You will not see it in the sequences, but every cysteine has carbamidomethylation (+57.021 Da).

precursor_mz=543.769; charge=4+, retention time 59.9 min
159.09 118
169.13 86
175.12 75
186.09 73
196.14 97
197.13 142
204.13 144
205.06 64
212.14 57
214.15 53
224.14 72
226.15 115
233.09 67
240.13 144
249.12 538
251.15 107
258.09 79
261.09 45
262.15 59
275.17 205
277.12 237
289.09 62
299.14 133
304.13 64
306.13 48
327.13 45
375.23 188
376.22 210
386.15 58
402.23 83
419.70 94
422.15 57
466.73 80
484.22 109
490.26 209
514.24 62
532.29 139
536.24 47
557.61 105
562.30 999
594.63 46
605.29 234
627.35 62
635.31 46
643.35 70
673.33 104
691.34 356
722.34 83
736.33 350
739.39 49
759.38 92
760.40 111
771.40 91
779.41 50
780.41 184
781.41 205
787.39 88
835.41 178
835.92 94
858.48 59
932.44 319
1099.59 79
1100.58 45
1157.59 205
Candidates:
#1 QLMEPCQKPKPVMDDLSR (99%)
Modified residues: only the fixed ones | Theoretical neutral mass: 2171.0537 Da | Intensity explained: 29% | Cleavages seen: 11 of 17 | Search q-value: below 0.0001 | Organism: Mytilus edulis | Neutral mass: 2171.047 Da
Assigned peaks:
175.12,y1
262.15,y2
375.23,y3
490.26,y4
605.29,y5
736.33,y6
932.44,y8
466.73,y8^2+
1157.59,y10
643.35,y11^2+
787.39,y13^2+
835.92,y14^2+
557.61,y14^3+
224.14,b2-H2O
484.22,b4-H2O
214.15,a2
386.15,int. PCQ
514.24,int. PCQK
739.39,int. PCQKPK

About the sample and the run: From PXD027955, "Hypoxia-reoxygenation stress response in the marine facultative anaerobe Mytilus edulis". The sample under study is from Mytilus edulis. Recorded for this sample: material: digestive gland mitochondria; extract: phosphoprotein enrichment; treatment: normoxic control. The protease here was trypsin. MS used: Q Exactive.